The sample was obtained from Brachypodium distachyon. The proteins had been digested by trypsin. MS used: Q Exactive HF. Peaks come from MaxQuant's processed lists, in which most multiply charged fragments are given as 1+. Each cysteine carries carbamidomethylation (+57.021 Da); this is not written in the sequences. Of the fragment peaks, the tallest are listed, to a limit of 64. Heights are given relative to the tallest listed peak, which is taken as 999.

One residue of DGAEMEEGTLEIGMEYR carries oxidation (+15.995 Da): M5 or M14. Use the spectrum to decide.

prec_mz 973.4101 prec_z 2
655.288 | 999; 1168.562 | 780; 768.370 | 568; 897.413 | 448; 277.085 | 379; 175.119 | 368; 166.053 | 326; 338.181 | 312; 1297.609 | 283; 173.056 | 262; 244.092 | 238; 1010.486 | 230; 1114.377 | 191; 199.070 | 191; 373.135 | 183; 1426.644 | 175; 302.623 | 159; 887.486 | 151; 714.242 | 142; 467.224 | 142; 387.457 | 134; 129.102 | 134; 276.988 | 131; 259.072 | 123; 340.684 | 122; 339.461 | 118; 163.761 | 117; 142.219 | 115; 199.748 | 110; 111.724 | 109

M5 is the modified position, so the peptide reads DGAEM(+15.99)EEGTLEIGMEYR. Judged by y5 at 655.288, y6 at 768.370 and y10 at 1168.562, the fit is to M5 and not to M14.

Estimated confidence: 99%
Peaks accounted for: 655.288: y5 | 1168.562: y10 | 768.370: y6 | 897.413: y7 | 277.085: int EM(+15.99) | 175.119: y1 | 338.181: y2 | 1297.609: y11 | 173.056: b2 | 244.092: b3 | 1010.486: y8 | 373.135: b4 | 1426.644: y12 | 467.224: y3